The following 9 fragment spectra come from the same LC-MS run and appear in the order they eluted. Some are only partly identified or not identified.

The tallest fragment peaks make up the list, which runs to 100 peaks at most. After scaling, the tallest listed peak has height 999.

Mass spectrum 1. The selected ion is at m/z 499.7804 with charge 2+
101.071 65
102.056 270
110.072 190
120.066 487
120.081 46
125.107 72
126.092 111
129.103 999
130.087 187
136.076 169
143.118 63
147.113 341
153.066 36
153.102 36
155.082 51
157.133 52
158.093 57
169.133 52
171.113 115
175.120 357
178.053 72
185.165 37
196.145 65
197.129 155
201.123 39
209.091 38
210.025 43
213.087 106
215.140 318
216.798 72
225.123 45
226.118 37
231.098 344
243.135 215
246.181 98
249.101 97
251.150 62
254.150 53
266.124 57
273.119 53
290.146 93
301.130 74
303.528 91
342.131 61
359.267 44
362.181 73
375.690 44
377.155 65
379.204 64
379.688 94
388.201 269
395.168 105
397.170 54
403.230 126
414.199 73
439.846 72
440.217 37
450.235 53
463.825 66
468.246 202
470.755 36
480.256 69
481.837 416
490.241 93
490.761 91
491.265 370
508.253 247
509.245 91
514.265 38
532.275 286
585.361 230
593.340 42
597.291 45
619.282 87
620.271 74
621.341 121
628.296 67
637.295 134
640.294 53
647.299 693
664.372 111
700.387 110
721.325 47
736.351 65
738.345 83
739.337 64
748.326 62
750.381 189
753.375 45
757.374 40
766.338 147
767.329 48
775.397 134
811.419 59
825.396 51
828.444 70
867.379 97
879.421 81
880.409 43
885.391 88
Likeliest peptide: [+42.0106]-KQDPEIVK (high)
Measured neutral mass: 997.546 Da
Ions assigned:
* 101.071 = immonium Q
* 102.056 = immonium E
* 129.103 = y1-H2O
* 130.087 = y1-NH3
* 143.118 = a1
* 147.113 = y1
* 171.113 = b1
* 246.181 = y2
* 359.267 = y3
* 397.170 = b3-NH3
* 414.199 = b3
* 491.265 = prec-NH3²⁺
* 585.361 = y5
* 640.294 = b5
* 700.387 = y6
* 736.351 = b6-NH3
* 753.375 = b6
* 811.419 = y7-NH3
* 828.444 = y7

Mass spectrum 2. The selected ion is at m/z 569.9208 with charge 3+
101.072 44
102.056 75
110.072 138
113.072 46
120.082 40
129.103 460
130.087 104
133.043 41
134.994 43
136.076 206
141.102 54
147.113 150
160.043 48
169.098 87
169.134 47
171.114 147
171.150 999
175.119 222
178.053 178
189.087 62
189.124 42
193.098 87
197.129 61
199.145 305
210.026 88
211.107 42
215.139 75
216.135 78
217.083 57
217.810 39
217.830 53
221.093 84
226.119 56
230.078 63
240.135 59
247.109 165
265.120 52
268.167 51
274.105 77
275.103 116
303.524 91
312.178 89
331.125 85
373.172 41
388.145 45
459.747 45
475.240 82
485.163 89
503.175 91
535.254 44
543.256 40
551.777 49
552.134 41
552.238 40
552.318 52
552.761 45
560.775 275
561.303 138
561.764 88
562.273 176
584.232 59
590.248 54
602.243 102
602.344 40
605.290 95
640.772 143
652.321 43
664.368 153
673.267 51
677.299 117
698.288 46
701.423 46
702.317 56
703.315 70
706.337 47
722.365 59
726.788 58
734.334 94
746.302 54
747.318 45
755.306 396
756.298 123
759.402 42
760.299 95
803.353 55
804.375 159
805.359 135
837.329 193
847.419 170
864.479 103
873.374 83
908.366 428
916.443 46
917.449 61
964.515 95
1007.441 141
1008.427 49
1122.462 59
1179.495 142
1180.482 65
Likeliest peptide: VVNGDTGDVACDSYHR (very high)
Measured neutral mass: 1706.741 Da
Ions assigned:
* 110.072 = immonium H
* 136.076 = immonium Y
* 171.150 = a2
* 175.119 = y1
* 199.145 = b2
* 274.105 = int(GDT)
* 312.178 = y2
* 331.125 = int(GDTG)
* 373.172 = int(TGDV)
* 388.145 = int(NGDT)
* 475.240 = y3
* 562.273 = y4
* 677.299 = y5
* 698.288 = y13²⁺
* 746.302 = y14-H2O²⁺
* 755.306 = y14²⁺
* 1122.462 = y10

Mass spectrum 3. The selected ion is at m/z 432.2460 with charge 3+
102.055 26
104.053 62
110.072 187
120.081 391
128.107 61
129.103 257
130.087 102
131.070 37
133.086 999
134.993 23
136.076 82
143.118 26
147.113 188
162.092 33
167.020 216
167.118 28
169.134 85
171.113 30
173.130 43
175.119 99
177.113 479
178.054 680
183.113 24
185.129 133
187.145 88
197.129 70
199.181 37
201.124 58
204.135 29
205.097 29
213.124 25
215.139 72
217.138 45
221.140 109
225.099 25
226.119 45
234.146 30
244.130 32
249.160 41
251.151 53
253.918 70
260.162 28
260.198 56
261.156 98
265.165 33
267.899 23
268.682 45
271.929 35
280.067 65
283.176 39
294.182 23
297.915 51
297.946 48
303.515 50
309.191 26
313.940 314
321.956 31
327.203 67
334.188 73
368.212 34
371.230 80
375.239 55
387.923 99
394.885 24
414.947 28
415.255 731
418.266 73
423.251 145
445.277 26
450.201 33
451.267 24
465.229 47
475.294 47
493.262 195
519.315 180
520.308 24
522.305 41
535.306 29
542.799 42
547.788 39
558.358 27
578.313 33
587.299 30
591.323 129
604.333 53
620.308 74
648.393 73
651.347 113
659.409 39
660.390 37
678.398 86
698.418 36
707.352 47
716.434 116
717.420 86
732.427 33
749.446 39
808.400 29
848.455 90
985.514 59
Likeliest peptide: not identified
Measured neutral mass: 1293.716 Da

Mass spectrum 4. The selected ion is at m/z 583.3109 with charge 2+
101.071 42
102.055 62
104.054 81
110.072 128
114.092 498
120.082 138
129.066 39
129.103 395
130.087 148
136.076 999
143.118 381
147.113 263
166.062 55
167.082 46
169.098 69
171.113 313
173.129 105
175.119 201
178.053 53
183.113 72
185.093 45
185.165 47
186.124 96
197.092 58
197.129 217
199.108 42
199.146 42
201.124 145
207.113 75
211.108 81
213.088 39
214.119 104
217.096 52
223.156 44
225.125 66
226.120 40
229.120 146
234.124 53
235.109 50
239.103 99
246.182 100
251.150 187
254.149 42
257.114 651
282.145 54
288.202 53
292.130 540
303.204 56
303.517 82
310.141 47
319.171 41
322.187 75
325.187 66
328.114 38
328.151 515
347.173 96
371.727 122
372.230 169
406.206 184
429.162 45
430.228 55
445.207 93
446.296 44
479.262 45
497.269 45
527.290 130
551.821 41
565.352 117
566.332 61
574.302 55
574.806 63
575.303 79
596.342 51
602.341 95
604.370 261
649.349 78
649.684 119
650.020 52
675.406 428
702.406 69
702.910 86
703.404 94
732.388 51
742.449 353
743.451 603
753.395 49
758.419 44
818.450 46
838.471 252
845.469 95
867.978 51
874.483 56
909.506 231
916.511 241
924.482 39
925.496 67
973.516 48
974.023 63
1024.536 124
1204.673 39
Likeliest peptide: AGYMPGVATAVK with an M+1 precursor (low)
Measured neutral mass: 1164.607 Da (M+1 peak)
Ions assigned:
* 101.071 = a2
* 104.054 = immonium M
* 129.066 = b2
* 129.103 = y1-H2O
* 130.087 = y1-NH3
* 136.076 = immonium Y
* 147.113 = y1
* 246.182 = y2
* 254.149 = int(PGV)
* 292.130 = b3
* 325.187 = int(PGVA)
* 371.727 = y8²⁺
* 372.230 = y8²⁺ M+1
* 742.449 = y8
* 743.451 = y8 M+1

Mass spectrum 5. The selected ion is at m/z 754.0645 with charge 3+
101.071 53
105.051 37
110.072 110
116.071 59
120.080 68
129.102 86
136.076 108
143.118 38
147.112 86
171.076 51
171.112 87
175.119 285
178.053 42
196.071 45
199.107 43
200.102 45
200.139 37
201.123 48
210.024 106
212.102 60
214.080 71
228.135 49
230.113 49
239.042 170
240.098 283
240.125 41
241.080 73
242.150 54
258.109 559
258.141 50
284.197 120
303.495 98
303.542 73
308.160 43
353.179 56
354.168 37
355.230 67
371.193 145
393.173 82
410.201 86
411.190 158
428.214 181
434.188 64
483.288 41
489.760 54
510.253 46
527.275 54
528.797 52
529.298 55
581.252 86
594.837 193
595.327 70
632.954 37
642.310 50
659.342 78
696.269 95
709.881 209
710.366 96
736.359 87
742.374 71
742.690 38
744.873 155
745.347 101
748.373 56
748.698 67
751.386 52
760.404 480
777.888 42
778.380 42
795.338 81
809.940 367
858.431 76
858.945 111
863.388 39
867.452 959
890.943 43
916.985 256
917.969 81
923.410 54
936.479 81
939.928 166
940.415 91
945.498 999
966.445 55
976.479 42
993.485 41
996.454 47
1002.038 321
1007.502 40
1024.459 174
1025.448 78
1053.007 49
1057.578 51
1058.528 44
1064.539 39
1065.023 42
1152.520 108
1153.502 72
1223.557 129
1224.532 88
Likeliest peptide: [+42.0106]-TNLGVDVTTEPLPHANRLDR (moderate)
Measured neutral mass: 2259.172 Da
Ions assigned:
* 110.072 = immonium H
* 116.071 = a1
* 143.118 = int(LG-CO)
* 171.112 = int(LG)
* 175.119 = y1
* 200.139 = int(NL-CO)
* 201.123 = int(VT)
* 228.135 = int(NL)
* 230.113 = a2
* 240.098 = b2-H2O
* 241.080 = b2-NH3
* 258.109 = b2
* 353.179 = b3-H2O
* 354.168 = b3-NH3
* 371.193 = b3
* 410.201 = b4-H2O
* 411.190 = b4-NH3
* 428.214 = b4
* 510.253 = b5-NH3
* 594.837 = y10²⁺
* 642.310 = b6
* 709.881 = y12²⁺
* 760.404 = y13²⁺
* 809.940 = y14²⁺
* 858.945 = y15-NH3²⁺
* 867.452 = y15²⁺
* 916.985 = y16²⁺
* 945.498 = y17²⁺
* 1002.038 = y18²⁺

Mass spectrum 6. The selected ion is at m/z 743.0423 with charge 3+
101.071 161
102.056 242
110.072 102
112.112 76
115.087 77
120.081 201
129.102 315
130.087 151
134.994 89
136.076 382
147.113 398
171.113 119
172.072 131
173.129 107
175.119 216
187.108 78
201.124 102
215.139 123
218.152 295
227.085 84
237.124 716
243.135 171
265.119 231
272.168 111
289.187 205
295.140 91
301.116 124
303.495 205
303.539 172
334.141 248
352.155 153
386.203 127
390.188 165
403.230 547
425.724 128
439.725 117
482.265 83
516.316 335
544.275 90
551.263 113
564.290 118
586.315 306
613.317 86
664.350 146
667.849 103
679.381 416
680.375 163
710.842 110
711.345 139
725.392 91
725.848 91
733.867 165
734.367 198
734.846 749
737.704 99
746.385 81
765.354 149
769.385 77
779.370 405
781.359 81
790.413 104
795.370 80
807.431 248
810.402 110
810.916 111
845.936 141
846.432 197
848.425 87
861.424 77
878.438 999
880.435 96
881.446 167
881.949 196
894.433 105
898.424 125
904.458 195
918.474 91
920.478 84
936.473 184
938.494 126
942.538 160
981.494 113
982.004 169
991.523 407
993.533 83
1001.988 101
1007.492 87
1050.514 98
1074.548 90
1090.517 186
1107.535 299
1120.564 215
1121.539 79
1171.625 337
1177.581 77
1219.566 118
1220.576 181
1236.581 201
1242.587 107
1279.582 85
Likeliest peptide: TYSIAAGLDYPGIGPEHSHLK with an M+1 precursor (high)
Measured neutral mass: 2226.105 Da (M+1 peak)
Ions assigned:
* 102.056 = immonium E
* 110.072 = immonium H
* 129.102 = y1-H2O
* 130.087 = y1-NH3
* 136.076 = immonium Y
* 147.113 = y1
* 237.124 = a2
* 265.119 = b2
* 334.141 = b3-H2O
* 352.155 = b3
* 586.315 = y11²⁺
* 667.849 = y12²⁺
* 810.402 = y15²⁺
* 845.936 = y16²⁺
* 846.432 = y16²⁺ M+1
* 881.446 = y17²⁺
* 881.949 = y17²⁺ M+1
* 904.458 = y8
* 981.494 = y19²⁺
* 982.004 = y19²⁺ M+1
* 1074.548 = y10
* 1171.625 = y11

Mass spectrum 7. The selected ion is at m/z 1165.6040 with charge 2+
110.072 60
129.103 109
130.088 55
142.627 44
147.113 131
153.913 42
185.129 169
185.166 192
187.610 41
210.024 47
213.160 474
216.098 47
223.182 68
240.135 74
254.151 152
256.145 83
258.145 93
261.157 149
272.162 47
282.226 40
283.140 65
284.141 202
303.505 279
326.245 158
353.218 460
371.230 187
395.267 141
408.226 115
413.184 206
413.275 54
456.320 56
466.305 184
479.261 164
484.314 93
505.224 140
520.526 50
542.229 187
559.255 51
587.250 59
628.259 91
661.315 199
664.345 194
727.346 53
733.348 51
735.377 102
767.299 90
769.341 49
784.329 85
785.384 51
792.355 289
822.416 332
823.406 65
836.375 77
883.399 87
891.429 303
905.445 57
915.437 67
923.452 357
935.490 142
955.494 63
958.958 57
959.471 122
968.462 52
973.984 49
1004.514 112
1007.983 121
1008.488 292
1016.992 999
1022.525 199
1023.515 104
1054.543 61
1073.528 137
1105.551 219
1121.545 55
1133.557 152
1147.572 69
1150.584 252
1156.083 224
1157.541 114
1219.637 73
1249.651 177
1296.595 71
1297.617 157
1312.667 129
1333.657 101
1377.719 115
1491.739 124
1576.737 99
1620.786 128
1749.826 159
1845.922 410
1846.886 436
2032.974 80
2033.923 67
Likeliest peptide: VIISAPATNEDITIVMGVNEDK with an M+1 precursor (moderate); or VIISAPATN[+0.9840]EDITIVMGVNEDK (very low)
Measured neutral mass: 2329.193 Da (M+1 peak)
Ions assigned (first sequence):
* 129.103 = y1-H2O
* 130.088 = y1-NH3
* 147.113 = y1
* 185.166 = a2
* 213.160 = b2
* 240.135 = int(APA)
* 254.151 = int(ISA-H2O)
* 272.162 = int(ISA)
* 326.245 = b3
* 395.267 = b4-H2O
* 413.275 = b4
* 456.320 = a5
* 466.305 = b5-H2O
* 484.314 = b5
* 505.224 = y4
* 628.259 = int(PATNED)
* 661.315 = y6
* 792.355 = y7
* 891.429 = y8
* 923.452 = y17²⁺
* 958.958 = y18²⁺
* 1004.514 = y9
* 1105.551 = y10
* 1156.083 = prec-H2O²⁺
* 1333.657 = y12
* 1576.737 = y14
* 1845.922 = y17

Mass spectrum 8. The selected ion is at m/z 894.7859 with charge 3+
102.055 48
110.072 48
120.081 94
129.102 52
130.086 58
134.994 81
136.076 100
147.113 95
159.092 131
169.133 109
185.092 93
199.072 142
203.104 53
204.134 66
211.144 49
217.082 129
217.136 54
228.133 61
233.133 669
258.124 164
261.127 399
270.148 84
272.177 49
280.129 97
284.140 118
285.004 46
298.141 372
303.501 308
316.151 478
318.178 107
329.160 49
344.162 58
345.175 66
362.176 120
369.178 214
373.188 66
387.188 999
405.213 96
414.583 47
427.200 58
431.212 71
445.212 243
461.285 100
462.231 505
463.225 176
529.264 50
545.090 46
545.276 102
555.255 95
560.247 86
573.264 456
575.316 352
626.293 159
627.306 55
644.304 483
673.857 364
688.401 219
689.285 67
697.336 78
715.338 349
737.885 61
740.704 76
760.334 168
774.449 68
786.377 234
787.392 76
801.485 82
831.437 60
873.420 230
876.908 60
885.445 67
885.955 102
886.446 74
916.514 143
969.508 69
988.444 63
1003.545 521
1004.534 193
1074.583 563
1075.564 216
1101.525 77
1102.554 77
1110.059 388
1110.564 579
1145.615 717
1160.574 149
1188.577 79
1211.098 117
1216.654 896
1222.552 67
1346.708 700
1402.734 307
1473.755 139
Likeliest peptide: M[+15.9949]ITTPWFEEAIPFQEAAEIGTRK with an M+1 precursor (high)
Measured neutral mass: 2681.336 Da (M+1 peak)
Ions assigned:
* 102.055 = immonium E
* 120.081 = immonium F
* 129.102 = y1-H2O
* 130.086 = y1-NH3
* 147.113 = y1
* 159.092 = immonium W
* 233.133 = a2
* 261.127 = b2
* 344.162 = b3-H2O
* 362.176 = b3
* 373.188 = int(PFQ)
* 431.212 = int(PWF)
* 445.212 = b4-H2O
* 461.285 = y4
* 463.225 = b4
* 560.247 = int(PWFE)
* 573.264 = int(PFQEA)
* 644.304 = int(PFQEAA)
* 673.857 = y12²⁺
* 760.334 = int(PWFEEA)
* 774.449 = y7
* 885.955 = y16-H2O²⁺
* 886.446 = y16-NH3²⁺
* 1110.059 = y19²⁺
* 1110.564 = y19²⁺ M+1
* 1160.574 = y20²⁺
* 1211.098 = y21²⁺
* 1222.552 = b10
* 1346.708 = y12

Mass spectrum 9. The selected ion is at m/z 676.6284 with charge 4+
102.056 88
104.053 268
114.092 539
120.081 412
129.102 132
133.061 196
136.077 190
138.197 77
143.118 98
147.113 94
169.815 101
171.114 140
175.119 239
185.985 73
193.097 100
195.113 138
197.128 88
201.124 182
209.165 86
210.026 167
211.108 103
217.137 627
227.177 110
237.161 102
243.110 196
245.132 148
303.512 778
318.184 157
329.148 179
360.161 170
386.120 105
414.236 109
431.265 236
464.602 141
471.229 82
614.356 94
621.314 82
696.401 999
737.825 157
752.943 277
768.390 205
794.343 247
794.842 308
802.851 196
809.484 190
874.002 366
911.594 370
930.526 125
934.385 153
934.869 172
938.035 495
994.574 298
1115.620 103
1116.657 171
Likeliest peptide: MLDINQIQEIIPHRQPFLLIDR with an M+1 precursor (high)
Measured neutral mass: 2702.484 Da (M+1 peak)
Ions assigned:
* 102.056 = immonium E
* 104.053 = immonium M
* 120.081 = immonium F
* 175.119 = y1
* 217.137 = a2
* 227.177 = int(II)
* 243.110 = int(NQ)
* 245.132 = b2
* 360.161 = b3
* 464.602 = y11³⁺
* 696.401 = y11²⁺
* 752.943 = y12²⁺
* 809.484 = y13²⁺
* 874.002 = y14²⁺
* 938.035 = y15²⁺
* 994.574 = y16²⁺
* 1115.620 = y18²⁺

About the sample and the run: The analysed material came from Cohnella sp. Peptides were generated by digestion with trypsin. Spectra were recorded on Q Exactive HF using HCD fragmentation.